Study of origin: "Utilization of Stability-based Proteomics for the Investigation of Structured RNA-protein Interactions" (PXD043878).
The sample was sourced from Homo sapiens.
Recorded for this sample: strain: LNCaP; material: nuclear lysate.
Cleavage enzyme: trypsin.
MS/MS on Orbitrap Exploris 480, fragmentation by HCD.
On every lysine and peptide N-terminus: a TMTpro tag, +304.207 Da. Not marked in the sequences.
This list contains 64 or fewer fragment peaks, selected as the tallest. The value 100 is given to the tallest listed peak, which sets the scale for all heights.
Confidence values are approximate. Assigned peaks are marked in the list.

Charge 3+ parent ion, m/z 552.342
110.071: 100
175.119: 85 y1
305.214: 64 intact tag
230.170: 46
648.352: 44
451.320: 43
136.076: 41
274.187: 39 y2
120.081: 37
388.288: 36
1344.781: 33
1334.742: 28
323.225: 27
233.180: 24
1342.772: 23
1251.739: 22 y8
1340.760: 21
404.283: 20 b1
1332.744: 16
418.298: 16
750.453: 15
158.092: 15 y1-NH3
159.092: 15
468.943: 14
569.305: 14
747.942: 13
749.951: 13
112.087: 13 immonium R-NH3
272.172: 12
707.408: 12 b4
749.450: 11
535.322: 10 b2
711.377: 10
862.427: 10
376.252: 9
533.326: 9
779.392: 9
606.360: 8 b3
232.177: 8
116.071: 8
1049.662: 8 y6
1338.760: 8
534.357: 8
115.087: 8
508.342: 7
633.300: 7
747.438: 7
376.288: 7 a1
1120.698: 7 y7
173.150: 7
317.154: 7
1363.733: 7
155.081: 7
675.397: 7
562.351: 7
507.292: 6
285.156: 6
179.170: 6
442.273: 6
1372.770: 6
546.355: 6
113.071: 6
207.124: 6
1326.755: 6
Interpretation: VMATIEKVR (confidence 0.99)
Matched intensity: 27%
Backbone bonds with an ion: 6 of 8
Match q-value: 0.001
Protein: B-cell CLL/lymphoma 7 protein family member C (BCL7C, Q8WUZ0)
Protein's organism: Homo sapiens
Order taken from the database: I5-K7